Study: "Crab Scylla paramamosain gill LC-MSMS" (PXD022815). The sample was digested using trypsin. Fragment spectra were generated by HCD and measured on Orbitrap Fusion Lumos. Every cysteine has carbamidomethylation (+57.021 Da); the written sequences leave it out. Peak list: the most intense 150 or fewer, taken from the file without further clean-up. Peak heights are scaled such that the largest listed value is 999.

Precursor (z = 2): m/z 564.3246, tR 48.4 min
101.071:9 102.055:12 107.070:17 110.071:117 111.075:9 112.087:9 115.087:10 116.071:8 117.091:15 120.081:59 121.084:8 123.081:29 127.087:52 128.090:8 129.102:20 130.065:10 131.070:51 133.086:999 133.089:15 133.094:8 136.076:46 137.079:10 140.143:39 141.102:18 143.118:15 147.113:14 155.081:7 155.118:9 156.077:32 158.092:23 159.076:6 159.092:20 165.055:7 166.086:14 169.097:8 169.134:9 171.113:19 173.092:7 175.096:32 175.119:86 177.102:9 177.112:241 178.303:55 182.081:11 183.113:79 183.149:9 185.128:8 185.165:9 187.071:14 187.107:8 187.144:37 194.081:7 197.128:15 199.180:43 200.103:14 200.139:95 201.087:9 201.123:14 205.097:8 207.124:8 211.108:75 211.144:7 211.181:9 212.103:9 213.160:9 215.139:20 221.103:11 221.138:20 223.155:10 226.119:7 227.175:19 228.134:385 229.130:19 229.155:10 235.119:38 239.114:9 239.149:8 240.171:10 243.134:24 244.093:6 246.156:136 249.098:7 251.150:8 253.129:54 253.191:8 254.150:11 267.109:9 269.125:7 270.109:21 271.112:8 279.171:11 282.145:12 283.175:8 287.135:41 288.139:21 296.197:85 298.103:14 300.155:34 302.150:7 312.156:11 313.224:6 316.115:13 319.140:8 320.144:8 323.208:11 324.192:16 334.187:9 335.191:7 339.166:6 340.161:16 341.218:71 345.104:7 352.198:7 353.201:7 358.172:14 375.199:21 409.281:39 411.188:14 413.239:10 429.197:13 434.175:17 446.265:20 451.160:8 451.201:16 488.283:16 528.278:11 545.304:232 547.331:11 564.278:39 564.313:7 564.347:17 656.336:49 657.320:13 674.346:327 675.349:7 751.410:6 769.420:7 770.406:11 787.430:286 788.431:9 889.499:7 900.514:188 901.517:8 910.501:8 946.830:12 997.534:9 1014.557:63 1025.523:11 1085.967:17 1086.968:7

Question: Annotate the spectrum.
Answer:
ion	m/z
b2	228.134
y6	674.346
y7	787.430
y5	545.304
y8	900.514
y2	246.156
a2	200.139
y1	175.119
b2-NH3	211.108
b3	341.218
y9	1014.557
y6-H2O	656.336
int. LL-CO	199.180
int. LEG	300.155
int. LE	243.134
y1-NH3	158.092
y3	375.199
int. LE-CO	215.139
y2-NH3	229.130
int. GL	171.113
int. LL	227.175
y4	488.283
b3-NH3	324.192
int. GL-CO	143.118
int. EG	187.071
y3-NH3	358.172
y6-NH3	657.320
int. EGLE	429.197
int. LEG-H2O	282.145
imm E	102.055
y7-NH3	770.406
b3-H2O	323.208
y5-NH3	528.278
int. LLEG	413.239
y9-NH3	997.534
imm R-NH3	112.087
int. EA	201.087
y7 isotope	788.431
y8 isotope	901.517
y6 isotope	675.349
int. EA-CO	173.092
y7-H2O	769.420
int. EG-CO	159.076
a3	313.224

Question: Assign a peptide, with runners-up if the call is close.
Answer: LNLLEGLEAR
Confidence: 0.99